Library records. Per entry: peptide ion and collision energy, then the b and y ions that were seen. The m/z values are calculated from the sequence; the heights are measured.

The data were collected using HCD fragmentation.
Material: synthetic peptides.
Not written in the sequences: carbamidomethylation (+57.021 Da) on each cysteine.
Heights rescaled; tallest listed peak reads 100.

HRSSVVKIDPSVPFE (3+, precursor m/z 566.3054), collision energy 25
148.060	14	y1
294.167	1	b2
295.129	6	y2
392.182	46	y3
397.735	1	b7++
454.277	1	b8++
491.250	1	y4
511.791	4	b9++
560.317	2	b10++
567.300	1	b5
603.833	5	b11++
653.367	100	b12++
666.368	4	b6
701.894	1	b13++
775.428	11	b14++
794.463	1	b7
907.547	1	b8
1022.574	2	b9
1305.727	1	b12

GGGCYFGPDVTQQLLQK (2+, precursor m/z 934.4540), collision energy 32
115.050	3	b2
147.113	14	y1
172.072	8	b3
275.171	21	y2
332.102	36	b4
388.255	32	y3
495.166	25	b5
501.340	28	y4
585.330	11	y10++
613.841	5	y11++
629.398	21	y5
642.234	14	b6
687.375	2	y12++
699.255	4	b7
757.457	17	y6
858.504	40	y7
911.335	2	b9
957.573	15	y8
1010.404	2	b10
1072.600	6	y9
1169.652	56	y10
1226.674	100	y11
1367.568	1	b13
1373.742	37	y12
1480.653	1	b14
1536.806	7	y13

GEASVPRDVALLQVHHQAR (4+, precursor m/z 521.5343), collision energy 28
175.119	1	y1
187.071	22	b2
246.156	1	y2
256.140	1	y4++
258.108	3	b3
324.670	4	y5++
345.140	1	b4
374.204	3	y6++
374.215	3	y3
438.233	1	y7++
444.209	1	b5
494.775	3	y8++
511.274	7	y4
547.310	25	y14+++
551.317	2	y9++
580.332	8	y15+++
586.836	3	y10++
609.343	38	y16+++
613.327	1	b17+++
633.022	100	y17+++
636.370	1	y11++
648.332	7	y5
676.036	1	y18+++
693.884	2	y12++
747.401	3	y6
820.461	1	y14++
875.459	2	y7

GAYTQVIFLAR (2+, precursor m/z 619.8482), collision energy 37
129.066	7	b2
175.119	37	y1
246.156	16	y2
292.129	13	b3
310.200	1	y5++
359.240	18	y3
393.177	15	b4
506.309	50	y4
521.235	1	b5
619.393	100	y5
718.461	86	y6
846.520	56	y7
947.567	52	y8
1110.631	7	y9

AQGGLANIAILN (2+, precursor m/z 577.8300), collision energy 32
133.061	100	y1
200.103	9	b2
246.145	81	y2
612.310	23	b7
725.394	26	b8
796.431	55	b9
909.515	15	b10

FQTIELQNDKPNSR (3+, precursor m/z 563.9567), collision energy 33
175.119	4	y1
237.127	2	y4++
262.151	3	y2
276.134	44	b2
301.174	3	y5++
358.688	1	y6++
376.194	2	y3
377.182	7	b3
415.709	5	y7++
473.247	66	y4
479.739	12	y8++
536.281	37	y9++
600.802	56	y10++
601.342	40	y5
657.344	34	y11++
657.838	20	b11++
707.868	100	y12++
716.369	11	y6
771.897	4	y13++
830.411	28	y7
958.470	23	y8
1071.554	13	y9
1200.597	13	y10
1313.681	1	y11

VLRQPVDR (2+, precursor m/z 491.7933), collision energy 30
175.119	100	y1
213.160	7	b2
290.146	2	y2
369.261	17	b3
442.259	2	y7++
486.267	23	y4
497.319	8	b4
614.326	13	y5
693.441	9	b6
808.468	97	b7

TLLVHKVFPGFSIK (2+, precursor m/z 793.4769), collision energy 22
147.113	10	y1
215.139	42	b2
328.223	70	b3
347.229	20	y3
427.292	33	b4
564.350	66	b5
580.335	100	y10++
629.869	45	y11++
648.372	77	y6
663.882	46	b12++
686.411	63	y12++
692.445	81	b6
720.424	50	b13++
791.514	42	b7
795.440	79	y7
894.508	76	y8
938.582	41	b8
1022.603	78	y9
1159.662	98	y10
1326.757	21	b12

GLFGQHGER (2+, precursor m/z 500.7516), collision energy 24
171.113	11	b2
175.119	7	y1
249.625	1	y4++
304.162	1	y2
313.654	1	y5++
318.181	6	b3
342.165	17	y6++
361.183	13	y3
375.203	3	b4
415.699	100	y7++
472.241	7	y8++
498.242	24	y4
503.261	2	b5
626.300	7	y5
640.320	6	b6
683.322	40	y6
697.342	2	b7
826.384	4	b8
830.390	33	y7

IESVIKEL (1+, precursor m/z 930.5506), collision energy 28
243.134	17	b2
330.166	23	b3
389.239	84	y3
429.234	81	b4
502.324	39	y4
542.318	40	b5
601.392	6	y5
670.413	19	b6
688.424	23	y6
799.456	100	b7
817.467	6	y7

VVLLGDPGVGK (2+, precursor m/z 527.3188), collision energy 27
147.113	3	y1
199.144	75	b2
204.134	6	y2
312.228	43	b3
371.708	2	y8++
425.312	6	b4
428.250	21	y9++
457.277	55	y5
477.785	2	y10++
572.304	5	y6
597.361	2	b6
629.325	76	y7
742.409	54	y8
850.503	1	b9
855.493	100	y9
954.562	3	y10

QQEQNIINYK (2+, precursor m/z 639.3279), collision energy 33
147.113	38	y1
257.124	12	b2
310.176	66	y2
386.167	11	b3
424.219	100	y3
514.226	2	b4
537.303	71	y4
575.299	1	y9++
628.269	4	b5
650.387	26	y5
741.353	3	b6
764.430	35	y6
892.489	15	y7
1021.531	24	y8
1131.543	1	b9
1149.590	2	y9

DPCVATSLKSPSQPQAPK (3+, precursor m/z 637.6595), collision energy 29
147.113	17	y1
213.087	11	b2
244.166	30	y2
315.203	8	y3
373.118	42	b3
426.732	16	y8++
470.248	6	y9++
472.186	17	b4
530.261	4	b10++
534.296	12	y10++
540.314	32	y5
543.223	11	b5
590.838	7	y11++
634.354	15	y12++
644.271	4	b6
668.373	4	y6
684.878	27	y13++
720.396	100	y14++
731.303	2	b7
755.405	9	y7
769.930	38	y15++
849.946	33	y16++
852.457	38	y8
939.489	37	y9
1059.514	3	b10
1067.584	9	y10